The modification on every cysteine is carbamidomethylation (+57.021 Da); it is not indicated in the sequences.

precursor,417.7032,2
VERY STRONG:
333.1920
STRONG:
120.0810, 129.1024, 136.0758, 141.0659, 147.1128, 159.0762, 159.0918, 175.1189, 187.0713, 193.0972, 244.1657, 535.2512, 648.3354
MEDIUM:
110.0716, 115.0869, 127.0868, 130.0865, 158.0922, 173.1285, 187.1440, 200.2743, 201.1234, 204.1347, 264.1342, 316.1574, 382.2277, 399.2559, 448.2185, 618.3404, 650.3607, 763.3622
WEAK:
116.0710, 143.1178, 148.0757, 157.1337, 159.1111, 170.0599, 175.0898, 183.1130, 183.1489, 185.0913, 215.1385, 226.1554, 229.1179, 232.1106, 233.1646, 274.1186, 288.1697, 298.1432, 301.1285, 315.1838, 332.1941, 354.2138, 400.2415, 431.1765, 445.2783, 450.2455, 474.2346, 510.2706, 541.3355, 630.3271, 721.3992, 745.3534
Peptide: ADLSDWK, confident, 99%
Molecular formula: C37H55N9O13
Matched intensity: 43%
Protein: Death domain-containing protein (GEV33_011212, A0A8J6L931)
Position in protein: 59-65
Neutral mass: 833.392 Da
What each peak is: 129.10: y1-H2O, 130.09: y1-NH3, 147.11: y1, 159.08: a2, 159.09: W immonium, 187.07: b2, 315.18: y2-H2O, 316.16: y5-NH3 2+, 333.19: y2, 431.18: internal-DLSD, 448.22: y3, 535.25: y4, 630.33: y5-H2O, 648.34: y5, 745.35: y6-H2O, 763.36: y6

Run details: The material is from Tenebrio molitor. The study profiles the proteomes of adult yellow mealworm gonads to follow reproductive ageing. Ovaries and testes were taken from one eclosion cohort at 1, 20 and 50 days after eclosion: newly emerged adults, peak oviposition and post-peak. The sample: material: ovary; time: 1 days post-eclosion. Digestion protease: trypsin. How were the spectra acquired? On Q Exactive HF, using HCD.